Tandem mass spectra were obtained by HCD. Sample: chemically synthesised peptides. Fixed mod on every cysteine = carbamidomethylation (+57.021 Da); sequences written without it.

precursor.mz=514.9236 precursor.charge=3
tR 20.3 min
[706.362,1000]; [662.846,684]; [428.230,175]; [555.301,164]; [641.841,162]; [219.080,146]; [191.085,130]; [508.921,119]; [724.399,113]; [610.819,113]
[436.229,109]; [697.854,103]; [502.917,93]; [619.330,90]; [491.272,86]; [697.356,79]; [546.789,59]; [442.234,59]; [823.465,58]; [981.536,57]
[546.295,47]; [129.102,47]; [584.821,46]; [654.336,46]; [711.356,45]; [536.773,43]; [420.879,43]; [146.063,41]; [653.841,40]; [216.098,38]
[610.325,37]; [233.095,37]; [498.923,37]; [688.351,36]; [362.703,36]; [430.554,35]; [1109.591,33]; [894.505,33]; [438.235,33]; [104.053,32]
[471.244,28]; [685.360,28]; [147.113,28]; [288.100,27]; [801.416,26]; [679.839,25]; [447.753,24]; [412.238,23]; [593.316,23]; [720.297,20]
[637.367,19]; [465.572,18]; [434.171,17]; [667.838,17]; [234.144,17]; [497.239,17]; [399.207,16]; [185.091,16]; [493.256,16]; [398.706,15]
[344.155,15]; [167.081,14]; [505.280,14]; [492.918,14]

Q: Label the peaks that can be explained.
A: 147.113 y1, 234.144 y2, 438.235 y4, 637.367 y6, 724.399 y7, 362.703 y7++, 823.465 y8, 412.238 y8++, 894.505 y9, 447.753 y9++, 981.536 y10, 491.272 y10++, 1109.591 y11, 555.301 y11++, 619.330 y12++, 662.846 y13++, 442.234 y13+++, 706.362 y14++, 471.244 y14+++, 219.080 b2, 434.171 b4, 720.297 b7, 129.102 y1-H2O, 546.295 y11-H2O++, 546.789 y11-NH3++, 610.325 y12-H2O++, 610.819 y12-NH3++, 653.841 y13-H2O++, 654.336 y13-NH3++, 697.356 y14-H2O++, 697.854 y14-NH3++, 288.100 b3-H2O, 191.085 a2, 508.921 precursor-H2O+++, 216.098 internal-SQ, 344.155 internal-SQQ, 104.053 Imm-M

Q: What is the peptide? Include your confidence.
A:
1) MSSQQSAVSAKGFSK - 99%